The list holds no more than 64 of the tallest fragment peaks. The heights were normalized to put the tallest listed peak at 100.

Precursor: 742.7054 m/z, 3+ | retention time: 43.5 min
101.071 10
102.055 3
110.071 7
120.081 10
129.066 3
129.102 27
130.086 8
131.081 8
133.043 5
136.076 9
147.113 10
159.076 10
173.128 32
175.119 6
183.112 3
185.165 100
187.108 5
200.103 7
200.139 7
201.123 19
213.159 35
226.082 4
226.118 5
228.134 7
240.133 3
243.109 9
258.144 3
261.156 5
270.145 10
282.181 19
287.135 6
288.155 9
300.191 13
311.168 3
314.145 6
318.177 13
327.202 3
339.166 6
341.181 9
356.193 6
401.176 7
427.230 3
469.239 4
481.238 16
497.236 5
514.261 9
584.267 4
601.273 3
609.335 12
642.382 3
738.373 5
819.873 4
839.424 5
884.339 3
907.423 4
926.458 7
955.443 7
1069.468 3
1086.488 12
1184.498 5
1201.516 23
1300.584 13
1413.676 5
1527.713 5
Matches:
1. LVSLSAQNLVDC[Carbamidomethyl]STEKYGNK (prob. 0.99)
Formula: C94H156N26O34S | Share of listed intensity explained: 87% | From protein: Cathepsin S (CTSS, P25774) | Protein positions: 159-178 | Species: Homo sapiens | Precursor neutral mass: 2225.094 Da | Order not fixed by the main ion series: L1-V2, S5-Q7
Fragment matches:
185.165,a2
213.159,b2
173.128,internal SL-CO
129.102,y1-H2O
1201.516,y10
201.123,internal SL
282.181,b3-H2O
481.238,y4
1300.584,y11
300.191,b3
318.177,y3
1086.488,y9
609.335,y5
159.076,internal SA
270.145,internal SLS-H2O
147.113,y1
101.071,immonium Q
136.076,immonium Y
243.109,internal QN
288.155,internal SLS
130.086,y1-NH3
131.081,y2²⁺
200.103,internal AQ
926.458,y8
228.134,internal NL
200.139,internal NL-CO
955.443,y17-NH3²⁺
401.176,internal SAQN
287.135,internal SAQ
356.193,internal QNL
314.145,internal AQN
839.424,y7
187.108,internal VS
738.373,y6
1184.498,y10-NH3
1413.676,y12
1527.713,y13
133.043,immonium C(cam)
261.156,y2
819.873,y14-NH3²⁺
907.423,y16²⁺
183.112,internal SL-H2O
102.055,immonium E
240.133,internal EK-H2O
427.230,internal AQNL
1069.468,y9-NH3
258.144,internal EK
327.202,internal NLV

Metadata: Material from Homo sapiens was analysed. The study maps proteome changes in primary human peripheral blood mononuclear cells after inflammatory stimulation and after additional dexamethasone treatment. This dataset holds the secreted proteins (culture supernatant) of stimulated, dexamethasone-treated cells from three donors, each measured twice. The sample: material: PBMC culture supernatant; treatment: inflammatory stimulation plus dexamethasone; method: Q Exactive LC-MS/MS. The protease here was trypsin. The data were collected using HCD fragmentation.